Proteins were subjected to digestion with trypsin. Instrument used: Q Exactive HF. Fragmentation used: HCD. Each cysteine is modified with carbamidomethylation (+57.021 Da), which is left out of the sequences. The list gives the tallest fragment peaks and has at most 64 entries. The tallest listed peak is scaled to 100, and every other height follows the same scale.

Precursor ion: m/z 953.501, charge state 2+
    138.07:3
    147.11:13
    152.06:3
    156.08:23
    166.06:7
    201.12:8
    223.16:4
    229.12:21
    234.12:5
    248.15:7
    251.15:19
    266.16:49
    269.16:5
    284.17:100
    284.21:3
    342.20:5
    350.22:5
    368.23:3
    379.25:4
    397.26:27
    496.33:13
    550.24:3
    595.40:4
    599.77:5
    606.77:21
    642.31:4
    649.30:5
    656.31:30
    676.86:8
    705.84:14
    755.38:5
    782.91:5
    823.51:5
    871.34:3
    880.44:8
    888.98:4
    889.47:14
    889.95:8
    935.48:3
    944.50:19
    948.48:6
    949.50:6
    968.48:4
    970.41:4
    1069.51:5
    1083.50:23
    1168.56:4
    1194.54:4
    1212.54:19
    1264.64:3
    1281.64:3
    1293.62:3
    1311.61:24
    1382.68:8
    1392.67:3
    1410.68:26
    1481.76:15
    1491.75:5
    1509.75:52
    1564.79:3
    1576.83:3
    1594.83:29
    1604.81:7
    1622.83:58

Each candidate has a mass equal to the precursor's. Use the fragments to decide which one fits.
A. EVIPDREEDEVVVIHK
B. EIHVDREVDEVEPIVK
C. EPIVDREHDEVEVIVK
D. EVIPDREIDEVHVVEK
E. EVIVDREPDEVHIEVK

A
Per candidate, the matched b and y ions number 24 for A, 3 for B, 4 for C, 8 for D and 8 for E.

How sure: near certain
Marked peaks:
- 147.11: y1
- 201.12: a2
- 223.16: int. IH-CO
- 229.12: b2
- 251.15: int. IH
- 266.16: y2-H2O
- 284.17: y2
- 342.20: b3
- 350.22: int. VIH
- 379.25: y3-H2O
- 397.26: y3
- 496.33: y4
- 595.40: y5
- 606.77: b10++
- 656.31: b11++
- 676.86: y11++
- 705.84: b12++
- 755.38: b13++
- 782.91: y13++
- 823.51: y7
- 880.44: b15++
- 888.98: y15++
- 944.50: precursor-H2O++
- 968.48: b8
- 1083.50: b9
- 1194.54: b10-H2O
- 1212.54: b10
- 1311.61: b11
- 1382.68: a12
- 1392.67: b12-H2O
- 1410.68: b12
- 1481.76: a13
- 1491.75: b13-H2O
- 1509.75: b13
- 1564.79: y13
- 1594.83: a14
- 1604.81: b14-H2O
- 1622.83: b14